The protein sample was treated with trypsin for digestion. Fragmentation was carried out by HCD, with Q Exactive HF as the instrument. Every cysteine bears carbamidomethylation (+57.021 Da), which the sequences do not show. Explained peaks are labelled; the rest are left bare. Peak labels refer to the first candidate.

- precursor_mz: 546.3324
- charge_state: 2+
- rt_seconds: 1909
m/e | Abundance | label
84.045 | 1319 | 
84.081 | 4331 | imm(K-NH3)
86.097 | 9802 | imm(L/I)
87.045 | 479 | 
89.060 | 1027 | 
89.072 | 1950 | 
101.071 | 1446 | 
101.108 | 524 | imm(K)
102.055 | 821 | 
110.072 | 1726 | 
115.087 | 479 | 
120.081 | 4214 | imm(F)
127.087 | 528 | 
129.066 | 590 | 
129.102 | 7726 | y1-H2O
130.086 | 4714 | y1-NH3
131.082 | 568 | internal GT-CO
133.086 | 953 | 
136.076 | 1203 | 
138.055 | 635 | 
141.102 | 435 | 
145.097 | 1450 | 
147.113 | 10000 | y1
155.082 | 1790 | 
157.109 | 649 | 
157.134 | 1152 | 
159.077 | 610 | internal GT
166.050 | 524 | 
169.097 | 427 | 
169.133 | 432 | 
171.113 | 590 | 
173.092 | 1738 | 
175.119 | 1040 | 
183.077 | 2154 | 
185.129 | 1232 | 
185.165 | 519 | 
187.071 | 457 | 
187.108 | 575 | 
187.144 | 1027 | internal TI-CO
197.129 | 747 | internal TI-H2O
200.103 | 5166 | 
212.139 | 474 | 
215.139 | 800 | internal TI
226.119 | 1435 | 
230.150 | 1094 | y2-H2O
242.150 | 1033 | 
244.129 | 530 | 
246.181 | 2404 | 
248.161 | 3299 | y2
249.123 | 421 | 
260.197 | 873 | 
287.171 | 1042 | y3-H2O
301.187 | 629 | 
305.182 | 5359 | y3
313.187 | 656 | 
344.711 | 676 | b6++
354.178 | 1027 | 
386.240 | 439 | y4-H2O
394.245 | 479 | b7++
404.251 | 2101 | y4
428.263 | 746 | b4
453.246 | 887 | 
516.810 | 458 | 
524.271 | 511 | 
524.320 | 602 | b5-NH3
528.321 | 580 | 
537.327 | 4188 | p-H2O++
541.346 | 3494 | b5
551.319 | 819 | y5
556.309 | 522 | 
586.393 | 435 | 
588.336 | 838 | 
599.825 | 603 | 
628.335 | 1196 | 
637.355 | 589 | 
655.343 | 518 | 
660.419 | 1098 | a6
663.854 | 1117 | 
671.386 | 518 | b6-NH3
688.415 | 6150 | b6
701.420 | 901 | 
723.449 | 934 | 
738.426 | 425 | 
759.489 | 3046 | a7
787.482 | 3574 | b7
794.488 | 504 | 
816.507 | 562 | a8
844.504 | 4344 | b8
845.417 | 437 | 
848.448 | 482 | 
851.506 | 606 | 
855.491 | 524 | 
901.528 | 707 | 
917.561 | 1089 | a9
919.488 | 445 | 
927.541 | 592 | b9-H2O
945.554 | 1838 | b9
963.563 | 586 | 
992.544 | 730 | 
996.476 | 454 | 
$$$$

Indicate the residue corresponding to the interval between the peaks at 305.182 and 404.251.
Here the gap is 99.069, a match for valine (V) with its residue mass of 99.068.

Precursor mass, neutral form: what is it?
Take the m/z, subtract 1.00728, multiply what remains by 2, and you get 1090.650 Da.

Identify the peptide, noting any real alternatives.
1. RGTILFVGTK | 99%